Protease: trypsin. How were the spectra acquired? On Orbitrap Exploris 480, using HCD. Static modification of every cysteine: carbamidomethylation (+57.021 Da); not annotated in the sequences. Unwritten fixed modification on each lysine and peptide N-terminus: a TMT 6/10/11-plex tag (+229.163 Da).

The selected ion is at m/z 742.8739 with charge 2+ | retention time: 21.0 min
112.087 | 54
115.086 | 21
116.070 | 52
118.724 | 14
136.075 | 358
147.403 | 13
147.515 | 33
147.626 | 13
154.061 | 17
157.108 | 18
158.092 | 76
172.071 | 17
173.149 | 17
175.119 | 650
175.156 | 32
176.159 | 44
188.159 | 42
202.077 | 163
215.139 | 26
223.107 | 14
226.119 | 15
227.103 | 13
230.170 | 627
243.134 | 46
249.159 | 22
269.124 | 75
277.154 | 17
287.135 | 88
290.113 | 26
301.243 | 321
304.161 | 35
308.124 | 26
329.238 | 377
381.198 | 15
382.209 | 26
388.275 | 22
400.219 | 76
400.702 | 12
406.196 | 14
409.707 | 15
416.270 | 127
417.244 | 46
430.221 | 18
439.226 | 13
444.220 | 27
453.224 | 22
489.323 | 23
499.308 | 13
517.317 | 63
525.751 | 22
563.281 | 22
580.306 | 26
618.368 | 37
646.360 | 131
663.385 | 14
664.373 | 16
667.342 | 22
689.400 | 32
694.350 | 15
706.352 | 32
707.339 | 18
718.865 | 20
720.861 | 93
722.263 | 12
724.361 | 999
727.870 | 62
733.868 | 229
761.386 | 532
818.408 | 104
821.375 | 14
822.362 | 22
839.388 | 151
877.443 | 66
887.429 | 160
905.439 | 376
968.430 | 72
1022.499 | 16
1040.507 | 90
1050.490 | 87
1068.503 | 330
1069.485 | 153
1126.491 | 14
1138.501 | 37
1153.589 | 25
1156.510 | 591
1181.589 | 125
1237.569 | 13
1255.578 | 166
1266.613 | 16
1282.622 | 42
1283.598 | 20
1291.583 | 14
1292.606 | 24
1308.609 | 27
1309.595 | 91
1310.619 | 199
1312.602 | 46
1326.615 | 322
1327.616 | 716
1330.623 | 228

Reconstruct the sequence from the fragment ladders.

Precursor (2+) at m/z 742.8739: neutral mass 1483.733 Da.

Here is the y series, read from the C-terminus and starting from water plus a proton (19.018):
y1 175.119: +156.101 = R
y2 304.161: +129.042 = E
y3 417.244: +113.083 = L/I
y4 580.306: +163.062 = Y
y5 667.342: +87.036 = S
y6 724.361: +57.019 = G
y7 839.388: +115.027 = D
y8 968.430: +129.042 = E
y9 1069.485: +101.055 = T
y10 1156.510: +87.025 = S
Mass difference, last y ion to MH+: 328.23 = V with the terminal +229.16

b series, read from the N-terminus, starting from a proton (1.007):
b1 329.238: +328.231 = V with the terminal +229.16
b2 416.270: +87.032 = S
b3 517.317: +101.047 = T
b4 646.360: +129.043 = E
b5 761.386: +115.026 = D
b6 818.408: +57.022 = G
b7 905.439: +87.031 = S
b8 1068.503: +163.064 = Y
b9 1181.589: +113.086 = L/I
b10 1310.619: +129.030 = E
What is left from the last b ion to MH+ less water: 156.11 = R

Match = VSTEDGSYLER, mass (calc.) = 1483.736 Da. These steps cannot tell L from I.

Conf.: 99%
Annotation: 112.087 imm(R-NH3) | 136.075 imm(Y) | 157.108 y1-H2O | 158.092 y1-NH3 | 175.119 y1 | 215.139 internal LE-CO | 230.170 intact tag | 243.134 internal LE | 249.159 internal YL-CO | 277.154 internal YL | 287.135 y2-NH3 | 290.113 internal GSY-H2O | 301.243 a1 | 304.161 y2 | 308.124 internal GSY | 329.238 b1 | 388.275 a2 | 400.219 y3-NH3 | 406.196 internal YLE | 416.270 b2 | 417.244 y3 | 489.323 a3 | 499.308 b3-H2O | 517.317 b3 | 563.281 y4-NH3 | 580.306 y4 | 618.368 a4 | 646.360 b4 | 667.342 y5 | 706.352 y6-H2O | 707.339 y6-NH3 | 724.361 y6 | 733.868 precursor-H2O++ | 761.386 b5 | 818.408 b6 | 821.375 y7-H2O | 822.362 y7-NH3 | 839.388 y7 | 877.443 a7 | 887.429 b7-H2O | 905.439 b7 | 968.430 y8 | 1040.507 a8 | 1050.490 b8-H2O | 1068.503 b8 | 1069.485 y9 | 1138.501 y10-H2O | 1153.589 a9 | 1156.510 y10 | 1181.589 b9 | 1310.619 b10